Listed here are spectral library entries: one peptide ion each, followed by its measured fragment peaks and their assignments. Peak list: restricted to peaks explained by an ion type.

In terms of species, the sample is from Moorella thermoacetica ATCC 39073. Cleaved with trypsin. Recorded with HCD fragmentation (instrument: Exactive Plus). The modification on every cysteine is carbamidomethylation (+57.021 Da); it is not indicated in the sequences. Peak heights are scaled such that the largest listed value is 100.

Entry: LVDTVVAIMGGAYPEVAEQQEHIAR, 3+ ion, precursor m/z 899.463
185.129 [3] "internal AI"
185.165 [16] "a2"
186.087 [3] "internal GGA"
199.108 [3] "internal PE-CO"
201.123 [5] "internal TV"
213.159 [14] "b2"
217.082 [7] "internal DT"
227.102 [8] "internal PE"
246.090 [3] "internal MGG"
246.156 [11] "y2"
261.124 [2] "internal YP"
270.180 [3] "internal VVA"
284.196 [6] "internal VAI"
298.139 [19] "internal VDT-H2O"
300.190 [3] "a3"
316.149 [11] "internal VDT"
317.125 [7] "internal MGGA"
326.170 [6] "internal PEV"
328.186 [8] "b3"
349.150 [4] "internal GGAY"
359.239 [6] "y3"
383.265 [3] "internal VVAI"
397.207 [8] "internal PEVA"
411.223 [18] "b4-H2O"
415.218 [9] "internal VDTV"
429.234 [16] "b4"
496.297 [13] "y4"
500.304 [4] "a5"
510.292 [12] "b5-H2O"
528.303 [12] "b5"
590.805 [3] "y10++"
609.365 [3] "b6-H2O"
625.341 [5] "y5"
627.370 [4] "b6"
646.316 [3] "y11-H2O++"
680.398 [3] "b7-H2O"
698.410 [6] "b7"
703.853 [38] "y12++"
753.398 [8] "y6"
785.385 [13] "y13++"
849.407 [5] "y15++"
864.435 [2] "y7-NH3"
877.926 [10] "y16++"
881.455 [13] "y7"
943.442 [11] "y17++"
999.985 [4] "y18++"
1010.501 [13] "y8"
1081.536 [30] "y9"
1085.036 [3] "y20++"
1085.540 [5] "y20++ M+1"
1180.606 [12] "y10"
1309.640 [7] "y11"
1389.676 [4] "y12-NH3"
1406.701 [100] "y12"
1569.765 [14] "y13"
1640.785 [3] "y14"
1697.835 [4] "y15"
1754.837 [10] "y16"
1885.876 [5] "y17"
ID confidence: high

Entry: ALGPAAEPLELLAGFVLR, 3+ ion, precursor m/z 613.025
155.080 [2] "internal GP"
157.133 [17] "a2"
158.092 [2] "y1-NH3"
169.096 [2] "internal PA"
175.118 [18] "y1"
183.148 [4] "internal PL-CO"
185.127 [11] "b2"
185.163 [1] "internal VL-CO"
199.179 [6] "internal LL-CO"
205.096 [2] "internal GF"
211.142 [4] "internal PL"
213.158 [2] "internal VL"
215.137 [2] "internal LE-CO"
226.117 [3] "internal GPA"
227.101 [3] "internal EP"
227.174 [3] "internal LL"
240.133 [3] "internal PAA"
242.148 [4] "b3"
243.132 [4] "internal LE"
271.175 [7] "y2-NH3"
276.133 [4] "internal AGF"
288.201 [6] "y2"
297.154 [3] "internal GPAA"
304.164 [4] "internal GFV"
339.199 [2] "b4"
340.184 [11] "internal EPL"
369.174 [4] "internal PAAE"
370.243 [2] "y3-NH3"
375.200 [3] "internal AGFV"
382.242 [2] "a5"
387.269 [8] "y3"
410.239 [4] "b5"
411.222 [3] "internal AEPL"
469.227 [3] "internal EPLE"
481.274 [7] "b6"
534.336 [15] "y4"
574.332 [2] "y5-NH3"
579.310 [1] "internal PAAEPL"
582.318 [4] "a7"
591.358 [90] "y5"
610.315 [19] "b7"
645.369 [2] "y6-NH3"
662.394 [100] "y6"
707.366 [4] "b8"
775.477 [32] "y7"
820.450 [8] "b9"
888.562 [12] "y8"
921.501 [2] "a10"
931.481 [4] "b10-H2O"
949.493 [37] "b10"
1017.601 [7] "y9"
1034.578 [1] "a11"
1044.573 [3] "b11-H2O"
1062.577 [20] "b11"
1130.684 [1] "y10"
1227.737 [6] "y11"
ID confidence: high

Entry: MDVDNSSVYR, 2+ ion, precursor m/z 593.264
104.053 [59] "immonium M"
112.087 [8] "immonium R-NH3"
136.076 [19] "immonium Y"
157.107 [5] "y1-H2O"
158.092 [8] "y1-NH3"
175.119 [57] "y1"
219.080 [28] "a2"
247.074 [100] "b2"
321.156 [8] "y2-NH3"
338.182 [14] "y2"
346.142 [9] "b3"
437.250 [7] "y3"
524.283 [23] "y4"
611.314 [31] "y5"
708.331 [6] "y6-NH3"
725.357 [50] "y6"
822.377 [6] "y7-H2O"
823.363 [11] "y7-NH3"
840.383 [80] "y7"
939.452 [40] "y8"
1054.478 [31] "y9"
ID confidence: high